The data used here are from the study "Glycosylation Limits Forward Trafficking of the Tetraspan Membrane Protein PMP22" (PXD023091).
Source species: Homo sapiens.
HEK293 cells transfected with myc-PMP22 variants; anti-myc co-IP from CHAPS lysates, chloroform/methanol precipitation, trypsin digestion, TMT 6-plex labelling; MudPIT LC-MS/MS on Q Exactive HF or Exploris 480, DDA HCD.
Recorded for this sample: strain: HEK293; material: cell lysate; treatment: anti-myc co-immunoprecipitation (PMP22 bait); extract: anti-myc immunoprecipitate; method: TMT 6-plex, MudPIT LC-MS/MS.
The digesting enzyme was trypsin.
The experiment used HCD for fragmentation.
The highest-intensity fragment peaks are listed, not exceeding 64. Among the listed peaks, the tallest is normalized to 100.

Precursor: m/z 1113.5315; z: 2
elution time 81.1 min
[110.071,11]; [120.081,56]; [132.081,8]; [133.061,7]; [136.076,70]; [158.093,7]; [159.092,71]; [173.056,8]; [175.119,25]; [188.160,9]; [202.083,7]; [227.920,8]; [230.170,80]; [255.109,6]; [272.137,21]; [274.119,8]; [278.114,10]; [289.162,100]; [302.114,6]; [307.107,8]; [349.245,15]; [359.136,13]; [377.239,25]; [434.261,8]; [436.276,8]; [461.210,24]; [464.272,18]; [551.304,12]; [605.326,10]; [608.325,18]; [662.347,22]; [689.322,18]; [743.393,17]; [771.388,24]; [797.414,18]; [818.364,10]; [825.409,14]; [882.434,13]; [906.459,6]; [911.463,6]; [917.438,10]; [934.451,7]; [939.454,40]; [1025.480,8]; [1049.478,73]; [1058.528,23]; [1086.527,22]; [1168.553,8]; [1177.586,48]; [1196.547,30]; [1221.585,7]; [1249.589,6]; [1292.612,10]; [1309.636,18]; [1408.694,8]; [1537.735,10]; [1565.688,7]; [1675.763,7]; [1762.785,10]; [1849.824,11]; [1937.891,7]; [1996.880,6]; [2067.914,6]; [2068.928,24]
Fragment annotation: 175.12 y1 | 289.16 y2 | 461.21 y4 | 689.32 y6 | 818.36 y7 | 917.44 y8 | 1177.59 y10 | 1292.61 y11 | 1675.76 y14 | 1762.79 y15 | 1849.82 y16 | 377.24 b1 | 464.27 b2 | 551.30 b3 | 608.33 b4 | 771.39 b5 | 934.45 b6 | 1049.48 b7 | 1196.55 b8 | 1309.64 b9 | 1408.69 b10 | 1537.74 b11 | 1937.89 b15 | 158.09 y1-NH3 | 272.14 y2-NH3 | 349.25 a1 | 436.28 a2 | 743.39 a5 | 906.46 a6 | 1168.55 a8 | 173.06 int(GD) | 120.08 Imm-F | 136.08 Imm-Y | 230.17 cleaved tag
Top hit: [+229.1629]-FSSGYYDFLVEVEGDNR (confidence 99%)
Modified residues: a TMT 6/10/11-plex tag on the N-terminus
Molecular formula: C98[13C]4H145N22[15N]O33
Backbone bonds with an ion: 14 of 16
Protein's organism: Homo sapiens
Neutral mass: 2225.048 Da
Order not fixed by the main ion series: V12-E13, G14-D15